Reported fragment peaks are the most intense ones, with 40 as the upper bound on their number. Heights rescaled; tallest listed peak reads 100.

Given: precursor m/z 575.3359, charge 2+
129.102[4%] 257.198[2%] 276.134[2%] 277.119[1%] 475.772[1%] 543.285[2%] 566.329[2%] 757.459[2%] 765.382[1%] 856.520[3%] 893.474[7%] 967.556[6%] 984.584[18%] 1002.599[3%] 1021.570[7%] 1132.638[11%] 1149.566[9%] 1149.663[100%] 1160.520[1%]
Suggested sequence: KKKEKDVQF (99%)
Calculated monoisotopic mass: 1148.6554 Da
Bond coverage: 6 of 8
Protein match: Transmembrane 9 superfamily member 4 (TM9SF4, Q92544)
Residues: 155-163
Observed mass: 1148.657 Da
Order not fixed by the main ion series: E4-D6
Assigned peaks: 765.382 is y6 | 893.474 is y7 | 1021.570 is y8 | 257.198 is b2 | 757.459 is b6 | 856.520 is b7 | 984.584 is b8 | 276.134 is y2-H2O | 277.119 is y2-NH3 | 967.556 is b8-NH3 | 566.329 is prec-H2O²⁺ | 1149.663 is prec

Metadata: The sample material stems from Homo sapiens. Conditions of this sample: material: primary tumor tissue (colon); clinical group: colorectal adenocarcinoma; extract: HLA class I peptides (W6/32 immunoprecipitation). Digestion enzyme: none used. The instrument in this experiment was Orbitrap Ascend.